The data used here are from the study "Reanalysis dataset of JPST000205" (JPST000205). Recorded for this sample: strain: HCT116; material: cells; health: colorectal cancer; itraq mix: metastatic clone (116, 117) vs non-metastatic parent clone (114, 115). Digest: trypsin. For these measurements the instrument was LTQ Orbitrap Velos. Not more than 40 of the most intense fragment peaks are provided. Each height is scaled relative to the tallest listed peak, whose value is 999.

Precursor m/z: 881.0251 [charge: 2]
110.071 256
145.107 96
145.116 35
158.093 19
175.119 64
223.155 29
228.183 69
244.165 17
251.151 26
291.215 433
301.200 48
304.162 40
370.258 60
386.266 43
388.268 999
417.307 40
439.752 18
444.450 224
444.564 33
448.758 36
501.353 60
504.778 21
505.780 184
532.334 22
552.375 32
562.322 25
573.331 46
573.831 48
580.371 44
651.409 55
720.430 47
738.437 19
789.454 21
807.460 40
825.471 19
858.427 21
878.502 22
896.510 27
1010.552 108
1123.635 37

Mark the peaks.
y1 +K[iTRAQ4plex] (291.22), y2 +P (388.27), y3 +L (501.35), b1 +[iTRAQ4plex]-K[iTRAQ4plex] (417.31), b2 +Y (580.37), b3 +A (651.41), b4 +S (738.44), b5 +S (825.47), b6 +A (896.51), b6++ (448.76), b7 +N (1010.55), b7++ (505.78), b8 +L (1123.64), b8++ (562.32), y2-H2O (370.26), b4-H2O (720.43), b5-H2O (807.46), b6-H2O (878.50), b6-H2O++ (439.75), a2 (552.38), int. LH-CO (223.16), int. LH (251.15), immonium H (110.07), cleaved tag (145.11)

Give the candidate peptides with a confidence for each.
{"[iTRAQ4plex]-K[iTRAQ4plex]YASSANLHLPK[iTRAQ4plex]": 0.99}

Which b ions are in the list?
b1, b2, b3, b4, b5, b6, b7 and b8.

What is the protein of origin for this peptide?
Alpha-1-antiproteinase (SERPINA1, P34955, Bos taurus), residues 301 to 312.